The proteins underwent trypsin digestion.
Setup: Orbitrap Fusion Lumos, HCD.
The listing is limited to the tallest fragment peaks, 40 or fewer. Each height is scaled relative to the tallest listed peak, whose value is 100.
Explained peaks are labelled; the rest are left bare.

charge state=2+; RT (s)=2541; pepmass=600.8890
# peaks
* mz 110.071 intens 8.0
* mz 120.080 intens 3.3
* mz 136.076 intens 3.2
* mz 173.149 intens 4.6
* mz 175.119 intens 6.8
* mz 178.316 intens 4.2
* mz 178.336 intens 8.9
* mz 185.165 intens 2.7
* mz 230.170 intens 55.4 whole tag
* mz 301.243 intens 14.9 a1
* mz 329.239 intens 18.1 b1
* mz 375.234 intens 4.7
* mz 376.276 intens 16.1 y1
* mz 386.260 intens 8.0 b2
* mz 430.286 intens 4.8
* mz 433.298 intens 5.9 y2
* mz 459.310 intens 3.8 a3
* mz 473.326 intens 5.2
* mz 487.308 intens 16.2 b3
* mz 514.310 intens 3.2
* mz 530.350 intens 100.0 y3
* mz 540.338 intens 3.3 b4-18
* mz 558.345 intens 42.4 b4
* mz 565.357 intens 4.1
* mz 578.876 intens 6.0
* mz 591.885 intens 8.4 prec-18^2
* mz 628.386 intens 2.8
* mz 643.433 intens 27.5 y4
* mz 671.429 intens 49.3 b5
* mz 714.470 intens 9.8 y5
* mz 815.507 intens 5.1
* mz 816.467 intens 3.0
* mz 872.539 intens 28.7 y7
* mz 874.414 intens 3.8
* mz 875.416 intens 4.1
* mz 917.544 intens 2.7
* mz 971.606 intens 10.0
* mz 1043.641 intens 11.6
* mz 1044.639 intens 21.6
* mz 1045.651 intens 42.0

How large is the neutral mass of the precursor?
1199.763 Da, which is the difference m/z − 1.00728 multiplied by 2.

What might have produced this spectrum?
* [TMT6plex]-VGTALPGK[TMT6plex] (near certain)

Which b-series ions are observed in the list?
b1, b2, b3, b4 and b5.

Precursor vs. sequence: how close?
Calc. m/z 600.8895, error -0.8 ppm.

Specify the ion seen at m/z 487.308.
m/z 487.308 is labelled b3, which refers to the first 3 residues (VGT), charge 1+.